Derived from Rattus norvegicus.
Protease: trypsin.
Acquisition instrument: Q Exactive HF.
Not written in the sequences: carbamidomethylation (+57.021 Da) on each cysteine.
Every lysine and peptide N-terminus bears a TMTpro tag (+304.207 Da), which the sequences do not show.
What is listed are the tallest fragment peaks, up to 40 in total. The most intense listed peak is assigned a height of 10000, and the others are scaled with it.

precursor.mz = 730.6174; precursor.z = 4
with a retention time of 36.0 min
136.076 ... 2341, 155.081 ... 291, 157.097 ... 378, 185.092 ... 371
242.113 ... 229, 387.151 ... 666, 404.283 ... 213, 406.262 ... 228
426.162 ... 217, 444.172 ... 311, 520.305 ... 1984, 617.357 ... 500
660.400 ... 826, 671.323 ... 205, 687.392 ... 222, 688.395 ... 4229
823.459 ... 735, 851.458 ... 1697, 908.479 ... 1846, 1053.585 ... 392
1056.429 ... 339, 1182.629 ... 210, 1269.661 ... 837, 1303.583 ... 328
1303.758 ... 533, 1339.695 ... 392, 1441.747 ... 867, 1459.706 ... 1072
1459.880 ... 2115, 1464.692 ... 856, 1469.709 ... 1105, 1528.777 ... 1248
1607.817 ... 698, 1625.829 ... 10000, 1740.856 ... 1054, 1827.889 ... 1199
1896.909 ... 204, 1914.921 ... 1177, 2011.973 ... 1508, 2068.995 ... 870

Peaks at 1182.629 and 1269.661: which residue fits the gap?
The gap amounts to 87.032; the matching residue is serine (S) at residue mass 87.032.

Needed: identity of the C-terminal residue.
It is arginine (R).

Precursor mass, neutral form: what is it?
From (m/z − 1.00728) × 4 we get 2918.440 Da.

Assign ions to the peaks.
1625.83 y12
688.40 b5
136.08 Imm-Y
520.31 b3
908.48 b7
851.46 b6
2011.97 y16
1528.78 y11
1827.89 y14
1914.92 y15
1740.86 y13
2069.00 y17
1441.75 y10
1269.66 y8
660.40 a5
823.46 a6
1607.82 y12-H2O
387.15 int PSSD
617.36 b4
1053.59 y6
157.10 int PS-CO
185.09 int PS
155.08 int GP
242.11 int GPS
406.26 b1
1182.63 y7
671.32 y16^3+
1896.91 y15-H2O

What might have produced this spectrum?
{"TGGPAYGPSSDPSTASETESEKR": "99%"}

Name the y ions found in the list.
y6, y7, y8, y10, y11, y12, y13, y14, y15, y16 and y17.

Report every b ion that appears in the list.
b1, b3, b4, b5, b6 and b7.